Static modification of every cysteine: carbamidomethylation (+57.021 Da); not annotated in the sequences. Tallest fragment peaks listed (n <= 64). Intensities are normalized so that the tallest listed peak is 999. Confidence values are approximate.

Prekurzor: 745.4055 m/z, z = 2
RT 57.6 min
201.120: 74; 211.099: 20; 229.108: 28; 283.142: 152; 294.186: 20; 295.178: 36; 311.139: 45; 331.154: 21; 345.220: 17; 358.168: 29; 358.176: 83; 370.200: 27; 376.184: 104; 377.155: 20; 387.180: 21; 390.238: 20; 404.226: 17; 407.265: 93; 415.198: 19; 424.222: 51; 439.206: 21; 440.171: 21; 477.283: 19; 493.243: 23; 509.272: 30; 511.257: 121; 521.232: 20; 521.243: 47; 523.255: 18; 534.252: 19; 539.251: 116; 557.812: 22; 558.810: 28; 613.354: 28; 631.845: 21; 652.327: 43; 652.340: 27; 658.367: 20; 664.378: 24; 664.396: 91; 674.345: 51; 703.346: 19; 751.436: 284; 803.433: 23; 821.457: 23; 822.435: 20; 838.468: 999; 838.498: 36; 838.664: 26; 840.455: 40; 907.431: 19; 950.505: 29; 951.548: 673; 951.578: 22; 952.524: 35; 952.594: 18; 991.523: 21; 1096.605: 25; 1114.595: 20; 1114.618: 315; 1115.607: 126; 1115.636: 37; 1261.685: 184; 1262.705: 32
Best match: EVFYISSGSILFK
Conf.: secure, 99%
Formula: C72H108N14O20
Calculated monoisotopic mass: 1488.7864 Da
Matched intensity: 72%
Backbone bonds with an ion: 8 of 12
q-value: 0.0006
Protein's organism: Candidatus Lokiarchaeum
Observed mass: 1488.796 Da
Peaks accounted for: 838.468 = y8 | 951.548 = y9 | 1114.618 = y10 | 751.436 = y7 | 1261.685 = y11 | 511.257 = a4 | 539.251 = b4 | 376.184 = b3 | 407.265 = y3 | 664.396 = y6 | 358.176 = b3-18 | 201.120 = a2 | 424.222 = FYI internal | 521.243 = b4-18 | 311.139 = FY internal | 652.340 = b5 | 1096.605 = y10-18 | 557.812 = y10(2+) | 390.238 = y3-17 | 294.186 = y2

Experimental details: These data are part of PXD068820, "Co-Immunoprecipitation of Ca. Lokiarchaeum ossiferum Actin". The analysed material came from Candidatus Lokiarchaeum ossiferum. Experimental condition: material: formaldehyde-crosslinked cell lysate; treatment: IgG beads (control); extract: immunoprecipitation, on-bead digest. The digesting enzyme was trypsin. Mass spectrometer used: timsTOF HT.